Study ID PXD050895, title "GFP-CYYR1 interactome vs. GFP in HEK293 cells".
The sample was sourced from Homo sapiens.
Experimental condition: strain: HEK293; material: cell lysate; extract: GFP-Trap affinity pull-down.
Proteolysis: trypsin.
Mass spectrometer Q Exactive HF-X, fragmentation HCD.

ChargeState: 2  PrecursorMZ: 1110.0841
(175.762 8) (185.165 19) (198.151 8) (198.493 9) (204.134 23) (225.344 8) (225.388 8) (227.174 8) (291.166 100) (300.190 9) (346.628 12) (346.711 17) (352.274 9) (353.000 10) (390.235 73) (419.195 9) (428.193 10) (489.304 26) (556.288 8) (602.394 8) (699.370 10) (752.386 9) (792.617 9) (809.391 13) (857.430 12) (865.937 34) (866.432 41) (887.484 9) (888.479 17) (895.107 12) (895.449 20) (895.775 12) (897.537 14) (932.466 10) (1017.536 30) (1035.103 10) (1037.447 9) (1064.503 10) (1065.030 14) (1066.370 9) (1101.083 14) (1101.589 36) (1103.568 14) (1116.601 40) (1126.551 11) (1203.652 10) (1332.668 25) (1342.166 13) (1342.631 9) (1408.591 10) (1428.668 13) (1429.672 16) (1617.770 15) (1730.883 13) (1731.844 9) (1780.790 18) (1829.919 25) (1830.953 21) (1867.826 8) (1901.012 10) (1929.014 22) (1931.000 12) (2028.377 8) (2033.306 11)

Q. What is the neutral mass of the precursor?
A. (m/z − 1.00728) × 2 = 2218.154 Da.

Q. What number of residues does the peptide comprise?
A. 21 residues in total.

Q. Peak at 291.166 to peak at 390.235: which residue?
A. gap=99.069; residue=valine (V); residue mass=99.068

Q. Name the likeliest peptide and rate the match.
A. LLEASRAFEVSENGNLVVSGK (confidence 99%)

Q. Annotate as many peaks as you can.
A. 291.166 = y3; 390.235 = y4; 866.432 = b16^2 isotope; 1116.601 = b10; 1101.589 = prec-17^2; 865.937 = b16^2; 1017.536 = b9; 489.304 = y5; 1829.919 = b17; 1332.668 = b12; 204.134 = y2; 1929.014 = b18; 888.479 = b8; 1429.672 = b13-17; 1617.770 = b15; 1103.568 = y11; 1101.083 = prec-18^2; 809.391 = b15^2; 1730.883 = b16; 857.430 = b16-17^2; 1901.012 = a18; 1203.652 = b11; 932.466 = y18^2; 887.484 = y9; 752.386 = b14^2; 602.394 = y6; 227.174 = b2

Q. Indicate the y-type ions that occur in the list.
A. y2, y3, y4, y5, y6, y9, y11 and y18.

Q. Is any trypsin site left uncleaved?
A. n = 1; after R6.